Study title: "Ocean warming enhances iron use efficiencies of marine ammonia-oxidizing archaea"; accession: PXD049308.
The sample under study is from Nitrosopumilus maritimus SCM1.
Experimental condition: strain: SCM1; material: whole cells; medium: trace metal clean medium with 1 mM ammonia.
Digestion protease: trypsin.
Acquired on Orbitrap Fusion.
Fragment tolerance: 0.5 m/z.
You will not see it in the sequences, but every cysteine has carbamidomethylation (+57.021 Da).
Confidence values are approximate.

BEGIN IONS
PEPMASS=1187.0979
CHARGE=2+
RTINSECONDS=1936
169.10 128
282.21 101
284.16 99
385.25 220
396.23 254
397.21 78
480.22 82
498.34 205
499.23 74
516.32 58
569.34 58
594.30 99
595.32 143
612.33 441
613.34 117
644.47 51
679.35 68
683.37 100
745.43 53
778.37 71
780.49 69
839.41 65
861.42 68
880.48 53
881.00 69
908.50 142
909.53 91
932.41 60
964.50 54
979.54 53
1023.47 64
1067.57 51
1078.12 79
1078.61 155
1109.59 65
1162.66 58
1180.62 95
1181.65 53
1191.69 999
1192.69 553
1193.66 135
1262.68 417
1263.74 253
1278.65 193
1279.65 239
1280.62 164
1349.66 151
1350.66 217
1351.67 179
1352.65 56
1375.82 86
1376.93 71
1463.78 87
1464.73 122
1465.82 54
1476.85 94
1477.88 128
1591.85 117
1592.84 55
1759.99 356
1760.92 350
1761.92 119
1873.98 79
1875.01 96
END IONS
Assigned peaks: 284.16 is y_2, 612.33 is b_11(2+), 979.54 is y_18-H2O(2+), 1109.59 is y_20-H2O(2+)
Best match: HPYTQALIDAISEPNPDNLHK (prob. 0.90)
PTMs: none | Theoretical neutral mass: 2372.1761 Da | Precursor error: +2.2 ppm | Protein: Oligopeptide/dipeptide ABC transporter, ATPase subunit (Nmar_0652, A9A3B9) | Protein positions: 249-269 | Organism: Nitrosopumilus maritimus | Neutral mass: 2372.181 Da | Order taken from the database: H1-I11, S12-L19, H20-K21